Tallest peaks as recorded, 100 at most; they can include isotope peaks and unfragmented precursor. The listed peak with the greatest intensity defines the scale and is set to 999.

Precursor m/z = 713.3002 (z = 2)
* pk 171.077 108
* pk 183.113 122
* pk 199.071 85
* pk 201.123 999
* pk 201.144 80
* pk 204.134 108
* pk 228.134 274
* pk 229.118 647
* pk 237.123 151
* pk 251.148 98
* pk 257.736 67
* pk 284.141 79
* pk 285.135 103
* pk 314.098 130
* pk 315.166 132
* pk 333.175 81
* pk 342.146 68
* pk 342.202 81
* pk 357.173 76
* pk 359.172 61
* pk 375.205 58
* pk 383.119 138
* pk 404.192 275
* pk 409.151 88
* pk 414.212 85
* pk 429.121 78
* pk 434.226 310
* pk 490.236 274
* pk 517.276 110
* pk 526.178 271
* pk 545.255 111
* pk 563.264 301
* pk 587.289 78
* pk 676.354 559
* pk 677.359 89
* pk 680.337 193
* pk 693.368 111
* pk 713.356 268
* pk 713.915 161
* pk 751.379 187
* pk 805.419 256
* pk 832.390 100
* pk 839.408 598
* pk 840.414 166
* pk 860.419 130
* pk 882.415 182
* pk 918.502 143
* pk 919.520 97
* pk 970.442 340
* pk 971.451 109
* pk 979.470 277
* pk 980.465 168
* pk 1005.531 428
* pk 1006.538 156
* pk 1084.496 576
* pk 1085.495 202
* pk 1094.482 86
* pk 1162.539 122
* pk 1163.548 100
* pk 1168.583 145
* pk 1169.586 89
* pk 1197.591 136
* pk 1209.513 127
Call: ESDDPMAYIHFT, 0.99
Formula: C63H88N14O22S
Calculated monoisotopic mass: 1424.5918 Da
Explained intensity: 21%
Bonds covered: 8 of 11
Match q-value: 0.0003
Organism: Cricetulus griseus
Cleavage: one end was not made by the enzyme
Residues whose order the peaks leave open: E1-S2, H10-T12
Fragment assignments: b2-H2O at 199.07; b3-H2O at 314.10; y3 at 404.19; int YIH at 414.21; b4-H2O at 429.12; y8++ at 490.24; y4 at 517.28; b5-H2O at 526.18; y5 at 680.34; y6 at 751.38; y7 at 882.42; y8 at 979.47; y8 M+1 at 980.47; y9 at 1094.48; y10 at 1209.51

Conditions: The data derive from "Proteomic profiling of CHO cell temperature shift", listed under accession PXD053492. Taxonomy: Cricetulus griseus. Recorded for this sample: strain: CHO-K1 (monoclonal antibody producing); material: cells; medium: SFM-II; treatment: temperature shift to 31 °C. Protease for the digest: trypsin. Fragmentation was carried out by HCD, with Orbitrap Eclipse as the instrument.